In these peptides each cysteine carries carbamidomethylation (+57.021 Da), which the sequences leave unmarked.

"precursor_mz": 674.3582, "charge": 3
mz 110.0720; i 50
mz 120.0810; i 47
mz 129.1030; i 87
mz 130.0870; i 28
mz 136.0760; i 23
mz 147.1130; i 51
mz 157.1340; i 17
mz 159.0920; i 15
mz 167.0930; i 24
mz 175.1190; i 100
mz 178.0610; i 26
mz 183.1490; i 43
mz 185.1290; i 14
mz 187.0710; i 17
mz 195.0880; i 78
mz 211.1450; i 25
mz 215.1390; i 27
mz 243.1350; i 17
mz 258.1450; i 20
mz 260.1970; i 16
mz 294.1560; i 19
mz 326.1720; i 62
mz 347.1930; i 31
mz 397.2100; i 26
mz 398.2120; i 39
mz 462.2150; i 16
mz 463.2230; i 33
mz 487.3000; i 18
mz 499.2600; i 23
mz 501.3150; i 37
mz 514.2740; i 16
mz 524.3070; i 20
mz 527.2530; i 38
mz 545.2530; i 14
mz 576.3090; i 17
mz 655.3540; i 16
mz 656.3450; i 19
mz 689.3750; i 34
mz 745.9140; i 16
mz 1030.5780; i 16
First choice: SGSADLLACVPPRPPQISR, weak, 60%; something unlisted, weak, 40%
Observed mass: 2020.053 Da
Annotated peaks:
  175.1190 y1+
  524.3070 y9++
  689.3750 y12++
  745.9140 y13++
  1030.5780 y9-NH3+

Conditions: The analysed material came from Neurospora crassa. Conditions of this sample: strain: FGSC 2489; genotype: wild type; medium: Vogel's salts, pre-grown on 2% sucrose; treatment: D-galacturonic acid + L-rhamnose; dose: 1 mM each; time: 2 minute. Proteolysis was carried out with trypsin. Run on Q Exactive.